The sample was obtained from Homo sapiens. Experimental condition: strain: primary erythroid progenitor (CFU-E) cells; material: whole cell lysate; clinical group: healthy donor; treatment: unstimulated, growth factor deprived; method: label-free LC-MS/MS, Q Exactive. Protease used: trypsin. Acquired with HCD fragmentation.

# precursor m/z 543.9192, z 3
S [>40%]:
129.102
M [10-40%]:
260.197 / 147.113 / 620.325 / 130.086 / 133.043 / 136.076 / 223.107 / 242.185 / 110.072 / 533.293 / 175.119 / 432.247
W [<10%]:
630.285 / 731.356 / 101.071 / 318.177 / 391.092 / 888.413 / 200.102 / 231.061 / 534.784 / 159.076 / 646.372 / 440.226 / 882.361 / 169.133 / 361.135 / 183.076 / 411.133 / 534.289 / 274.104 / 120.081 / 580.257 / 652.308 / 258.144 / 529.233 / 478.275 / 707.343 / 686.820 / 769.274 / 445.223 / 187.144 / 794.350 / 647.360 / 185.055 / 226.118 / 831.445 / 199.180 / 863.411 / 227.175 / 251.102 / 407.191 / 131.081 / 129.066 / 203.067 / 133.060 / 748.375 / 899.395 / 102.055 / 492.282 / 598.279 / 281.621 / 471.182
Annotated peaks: 147.113 [y1], 260.197 [y2], 432.247 [y4], 533.293 [y5], 620.325 [y6], 863.411 [y8], 242.185 [b2], 492.282 [b4], 652.308 [b5], 882.361 [b7], 129.102 [y1-H2O], 130.086 [y1-NH3], 258.144 [y5-H2O^2], 731.356 [y7-NH3], 274.104 [internal TGD], 361.135 [internal STGD], 391.092 [internal C(cam)N(deam)D], 411.133 [internal SYC(cam)], 101.071 [imm(Q)], 133.043 [imm(C(cam))], 136.076 [imm(Y)]
Peptide call: LKSYC(cam)N(deam)DQSTGDIK
Certainty: 99%
PTMs: carbamidomethylation on C5 and deamidation on N6; Matched intensity: 61%; Backbone bonds with an ion: 10 of 13; Protein: Hypoxanthine-guanine phosphoribosyltransferase (HPRT1, P00492); Protein's organism: Homo sapiens; Residues the ladder does not order: L1-K2, S3-Y4, G11-D12